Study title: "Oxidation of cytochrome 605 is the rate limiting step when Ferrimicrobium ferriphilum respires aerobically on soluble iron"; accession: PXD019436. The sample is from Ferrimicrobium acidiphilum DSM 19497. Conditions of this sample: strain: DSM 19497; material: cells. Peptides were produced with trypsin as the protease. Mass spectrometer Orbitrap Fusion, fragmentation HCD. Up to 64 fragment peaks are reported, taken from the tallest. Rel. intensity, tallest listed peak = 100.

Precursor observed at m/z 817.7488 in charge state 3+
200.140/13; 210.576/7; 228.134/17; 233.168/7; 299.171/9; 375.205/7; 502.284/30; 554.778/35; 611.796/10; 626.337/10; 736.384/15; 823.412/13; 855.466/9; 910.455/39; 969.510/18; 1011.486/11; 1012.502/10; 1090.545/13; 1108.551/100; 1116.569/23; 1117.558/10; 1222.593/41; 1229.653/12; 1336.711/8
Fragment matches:
* 502.284 = y4+
* 736.384 = y6+ +SF
* 823.412 = y7+ +S
* 910.455 = y8+ +S
* 1011.486 = y9+ +T
* 1108.551 = y10+ +P
* 554.778 = y10++
* 1222.593 = y11+ +N
* 611.796 = y11++
* 228.134 = b2+ +NL
* 299.171 = b3+ +A
* 855.466 = b9+
* 969.510 = b10+ +N
* 1116.569 = b11+ +F
* 1229.653 = b12+ +L
* 1090.545 = y10-H2O+
* 200.140 = a2+
* 375.205 = int(NFL)
Candidates:
#1 NLASGVELANFLNPTSSSFPMVR: 99%
Molecular formula: C108H171N29O34S
Calculated mass: 2450.2264 Da
Error: -0.7 ppm
Matched intensity: 89%
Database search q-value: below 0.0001
Protein match: Putative gamma-glutamyltransferase YwrD (ywrD, A0A0D8FZ09)
Position in protein: 167-189
Neutral mass: 2450.225 Da